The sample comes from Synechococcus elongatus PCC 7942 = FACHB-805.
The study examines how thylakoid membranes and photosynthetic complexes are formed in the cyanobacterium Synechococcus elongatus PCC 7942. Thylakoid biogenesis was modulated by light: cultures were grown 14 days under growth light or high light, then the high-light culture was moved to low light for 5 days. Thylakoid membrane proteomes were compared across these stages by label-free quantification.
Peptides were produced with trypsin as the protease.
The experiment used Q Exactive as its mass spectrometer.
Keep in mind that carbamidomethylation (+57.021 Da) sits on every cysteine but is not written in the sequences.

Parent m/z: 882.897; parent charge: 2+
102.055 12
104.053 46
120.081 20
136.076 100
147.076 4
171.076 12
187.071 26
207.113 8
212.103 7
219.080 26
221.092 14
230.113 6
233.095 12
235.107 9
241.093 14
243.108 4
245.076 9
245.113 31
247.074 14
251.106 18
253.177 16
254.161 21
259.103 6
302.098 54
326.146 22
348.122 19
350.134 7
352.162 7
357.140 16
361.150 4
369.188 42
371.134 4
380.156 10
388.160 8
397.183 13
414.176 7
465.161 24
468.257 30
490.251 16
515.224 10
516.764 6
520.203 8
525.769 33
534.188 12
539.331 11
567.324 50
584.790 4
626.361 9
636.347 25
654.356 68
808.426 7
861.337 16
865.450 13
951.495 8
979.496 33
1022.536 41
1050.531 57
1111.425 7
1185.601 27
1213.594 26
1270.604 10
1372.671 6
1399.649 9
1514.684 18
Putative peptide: RPDVVSPGGNAYGEDMT, 99%
Modifications: none | Chemical formula: C73H113N21O28S | Theoretical neutral mass: 1763.7785 Da | Bond coverage: 12 of 16 | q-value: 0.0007 | Taxon: Synechococcus sp. | Measured neutral mass: 1763.779 Da | Order not fixed by the main ion series: R1-P2, P7-G8, G13-E14, M16-T17
Fragment annotation:
| m/z | ion |
|---|---|
| 251.106 | y2+ |
| 1111.425 | y11+ |
| 254.161 | b2+ |
| 369.188 | b3+ |
| 468.257 | b4+ |
| 567.324 | b5+ |
| 654.356 | b6+ |
| 808.426 | b8+ |
| 865.450 | b9+ |
| 979.496 | b10+ |
| 490.251 | b10++ |
| 1050.531 | b11+ |
| 525.769 | b11++ |
| 1213.594 | b12+ |
| 1399.649 | b14+ |
| 1514.684 | b15+ |
| 102.055 | y1-H2O+ |
| 233.095 | y2-H2O+ |
| 348.122 | y3-H2O+ |
| 534.188 | y5-H2O+ |
| 352.162 | b3-NH3+ |
| 636.347 | b6-H2O+ |
| 516.764 | b11-H2O++ |
| 539.331 | a5+ |
| 626.361 | a6+ |
| 951.495 | a10+ |
| 1022.536 | a11+ |
| 1185.601 | a12+ |
| 187.071 | internal GE |
| 207.113 | internal AY-CO |
| 212.103 | internal PGG |
| 219.080 | internal DM-CO |
| 221.092 | internal YG |
| 235.107 | internal AY |
| 243.108 | internal GNA |
| 245.076 | internal ED |
| 247.074 | internal DM |
| 302.098 | internal GED |
| 326.146 | internal PGGN |
| 350.134 | internal YGE |
| 397.183 | internal PGGNA |
| 465.161 | internal YGED |
| 104.053 | immonium M |
| 136.076 | immonium Y |